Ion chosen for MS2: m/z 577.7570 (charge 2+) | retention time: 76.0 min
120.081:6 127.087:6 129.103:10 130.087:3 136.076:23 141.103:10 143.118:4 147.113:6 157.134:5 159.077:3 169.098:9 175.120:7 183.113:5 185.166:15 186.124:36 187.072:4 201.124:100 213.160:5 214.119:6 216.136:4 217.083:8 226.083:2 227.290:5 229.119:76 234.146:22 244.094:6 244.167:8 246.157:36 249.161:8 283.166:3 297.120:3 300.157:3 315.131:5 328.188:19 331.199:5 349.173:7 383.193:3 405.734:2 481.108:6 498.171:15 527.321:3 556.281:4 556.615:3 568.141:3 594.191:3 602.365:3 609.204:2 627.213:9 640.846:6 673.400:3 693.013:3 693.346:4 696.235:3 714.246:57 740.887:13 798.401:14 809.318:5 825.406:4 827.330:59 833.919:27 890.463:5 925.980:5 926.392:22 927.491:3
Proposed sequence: DLVISEC[Methylthio]DSK
How sure: very strong
Modifications: methylthio (MMTS) blocking on C7; Molecular formula: C46H79N11O19S2; Monoisotopic mass: 1153.4995 Da; Precursor mass error: -0.1 ppm; Explained intensity: 59%; Backbone bonds with an ion: 8 of 9; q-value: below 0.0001; Neutral mass: 1153.499 Da; Order taken from the database: D1-L2
Peaks accounted for:
120.081 6 ?
127.087 6 ?
129.103 10 y1-H2O
130.087 3 y1-NH3
136.076 23 ?
141.103 10 ?
143.118 4 ?
147.113 6 y1
157.134 5 ?
159.077 3 ?
169.098 9 ?
175.120 7 ?
183.113 5 ?
185.166 15 LV-CO internal
186.124 36 ?
187.072 4 ?
201.124 100 a2
213.160 5 LV internal
214.119 6 ?
216.136 4 y2-H2O
217.083 8 SE internal
226.083 2 ?
227.290 5 ?
229.119 76 b2
234.146 22 y2
244.094 6 ?
244.167 8 ?
246.157 36 ?
249.161 8 ?
283.166 3 ?
297.120 3 ?
300.157 3 ?
315.131 5 ?
328.188 19 b3
331.199 5 ?
349.173 7 y3
383.193 3 ?
405.734 2 ?
481.108 6 SEC[Methylthio]D internal
498.171 15 y4
527.321 3 ?
556.281 4 ?
556.615 3 ?
568.141 3 ?
594.191 3 ?
602.365 3 ?
609.204 2 y5-H2O
627.213 9 y5
640.846 6 ?
673.400 3 ?
693.013 3 ?
693.346 4 ?
696.235 3 y6-H2O
714.246 57 y6
740.887 13 ?
798.401 14 ?
809.318 5 y7-H2O
825.406 4 ?
827.330 59 y7
833.919 27 ?
890.463 5 ?
925.980 5 ?
926.392 22 y8
927.491 3 ?

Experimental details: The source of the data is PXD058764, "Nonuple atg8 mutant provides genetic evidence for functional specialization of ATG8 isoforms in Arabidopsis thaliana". Derived from Arabidopsis thaliana. Seedlings in ½ MS or nitrogen-free ½ MS overnight, 50 µM biotin 1 h; streptavidin pull-down, on-bead trypsin digestion; nanoLC C18 120 min gradient, Orbitrap Exploris 480 DDA with FAIMS (CV −45/−60/−75 V). The proteins had been digested by trypsin. Fragmentation: HCD; instrument: Orbitrap Exploris 480.